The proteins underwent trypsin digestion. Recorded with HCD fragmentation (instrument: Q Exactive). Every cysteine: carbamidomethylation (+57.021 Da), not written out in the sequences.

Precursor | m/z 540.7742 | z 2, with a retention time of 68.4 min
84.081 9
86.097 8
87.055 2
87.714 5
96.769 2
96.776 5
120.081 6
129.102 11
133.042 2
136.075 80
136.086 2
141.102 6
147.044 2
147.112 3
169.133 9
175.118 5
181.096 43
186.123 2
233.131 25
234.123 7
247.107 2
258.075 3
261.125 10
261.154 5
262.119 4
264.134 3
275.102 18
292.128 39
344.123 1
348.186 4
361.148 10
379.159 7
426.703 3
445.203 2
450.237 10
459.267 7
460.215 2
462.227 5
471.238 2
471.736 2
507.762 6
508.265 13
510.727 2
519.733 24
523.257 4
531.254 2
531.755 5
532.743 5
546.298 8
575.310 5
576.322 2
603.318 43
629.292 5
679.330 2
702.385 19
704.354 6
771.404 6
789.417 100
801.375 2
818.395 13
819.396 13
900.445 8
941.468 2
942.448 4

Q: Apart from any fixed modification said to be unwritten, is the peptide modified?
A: Modifications to report: none.

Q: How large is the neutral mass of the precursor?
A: Subtract 1.00728 from the m/z and multiply the result by 2: 1079.534 Da.

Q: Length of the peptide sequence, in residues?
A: 11 residues in total.

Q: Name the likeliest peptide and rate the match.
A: YQSVGSGAGVR (near certain)

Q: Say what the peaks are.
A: 136.075 is immonium Y; 175.118 is y1; 264.134 is a2; 275.102 is b2-17; 292.128 is b2; 361.148 is b3-18; 379.159 is b3; 450.237 is y10-18(2+); 459.267 is y5; 460.215 is b4-18; 546.298 is y6; 603.318 is y7; 702.385 is y8; 771.404 is y9-18; 789.417 is y9; 900.445 is y10-17

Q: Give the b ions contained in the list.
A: b2 and b3.

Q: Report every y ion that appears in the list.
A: y1, y5, y6, y7, y8 and y9.

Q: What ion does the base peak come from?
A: The signal at m/z 789.417 corresponds to y9, namely the last 9 residues (SVGSGAGVR), charge 1+.